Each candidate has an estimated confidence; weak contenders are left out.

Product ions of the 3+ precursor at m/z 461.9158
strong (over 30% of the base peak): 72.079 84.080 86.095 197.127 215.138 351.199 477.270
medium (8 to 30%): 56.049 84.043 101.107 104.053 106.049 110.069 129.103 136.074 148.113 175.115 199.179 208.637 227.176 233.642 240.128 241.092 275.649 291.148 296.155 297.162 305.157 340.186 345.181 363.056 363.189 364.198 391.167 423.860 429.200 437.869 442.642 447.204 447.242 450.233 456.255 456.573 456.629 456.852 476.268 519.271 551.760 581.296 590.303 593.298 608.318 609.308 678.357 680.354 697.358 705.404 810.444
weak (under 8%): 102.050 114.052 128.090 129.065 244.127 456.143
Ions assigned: 72.079 (immonium V); 84.043 (immonium E-H2O); 84.080 (immonium K-NH3); 86.095 (immonium L/I); 101.107 (a1); 136.074 (immonium Y); 233.642 (y3++); 519.271 (y8++); 581.296 (y4)
Top hit: KAFLEVDDYKR, 0.90
Mods: none
Calculated monoisotopic mass: 1382.7194 Da
Error: +4.4 ppm
Bond coverage: 3 of 10
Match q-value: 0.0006
Source protein: Phosphoesterase (hflC, I3R2N0)
Species: Haloferax mediterranei
Observed mass: 1382.726 Da

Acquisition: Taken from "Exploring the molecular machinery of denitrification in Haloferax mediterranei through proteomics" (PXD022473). organism=Haloferax mediterranei ATCC 33500. Conditions of this sample: strain: R-4 (ATCC 33500); material: membrane fraction (detergent micelles); genotype: wild type; treatment: anaerobic with 50 mM nitrate (denitrifying); time: 6 days anaerobic incubation; medium: 20% salt water with 0.5% yeast extract; extract: Triton X-100 solubilised membrane proteins; method: reversed-phase peptide LC, positive ESI QTOF, Auto MS/MS. The proteins underwent trypsin digestion. The peptide ions were fragmented by CID.